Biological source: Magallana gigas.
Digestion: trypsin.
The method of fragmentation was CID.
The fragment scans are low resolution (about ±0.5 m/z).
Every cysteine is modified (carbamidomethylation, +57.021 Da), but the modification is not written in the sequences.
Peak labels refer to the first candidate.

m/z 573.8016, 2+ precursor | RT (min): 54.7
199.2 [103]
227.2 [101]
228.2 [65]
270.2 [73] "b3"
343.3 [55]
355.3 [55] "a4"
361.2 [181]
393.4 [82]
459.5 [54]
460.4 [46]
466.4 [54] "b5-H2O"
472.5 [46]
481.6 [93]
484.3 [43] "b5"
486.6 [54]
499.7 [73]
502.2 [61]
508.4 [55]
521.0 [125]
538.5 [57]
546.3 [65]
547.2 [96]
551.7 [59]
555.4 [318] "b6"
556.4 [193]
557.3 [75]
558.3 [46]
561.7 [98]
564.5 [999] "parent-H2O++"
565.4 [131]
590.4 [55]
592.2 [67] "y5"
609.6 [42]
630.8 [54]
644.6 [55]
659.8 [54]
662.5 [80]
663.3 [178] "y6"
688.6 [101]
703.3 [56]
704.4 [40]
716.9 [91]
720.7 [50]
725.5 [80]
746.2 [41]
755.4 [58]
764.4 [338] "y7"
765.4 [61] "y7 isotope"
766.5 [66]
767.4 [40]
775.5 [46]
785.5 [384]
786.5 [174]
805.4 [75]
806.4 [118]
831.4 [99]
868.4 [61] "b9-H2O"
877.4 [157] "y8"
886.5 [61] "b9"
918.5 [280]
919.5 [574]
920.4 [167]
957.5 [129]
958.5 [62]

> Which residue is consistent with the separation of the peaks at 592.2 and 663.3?
The two peaks differ by 71.1; this matches alanine (A), residue mass 71.0.

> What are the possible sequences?
* VGILTADTDNK, very high, 99%

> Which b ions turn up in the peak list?
b3, b5, b6 and b9.

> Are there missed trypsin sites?
No missed cleavages.

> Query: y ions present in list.
y5, y6, y7 and y8.

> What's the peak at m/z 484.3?
Assignment for m/z 484.3: b5, i.e. the first 5 residues (VGILT), charge 1+.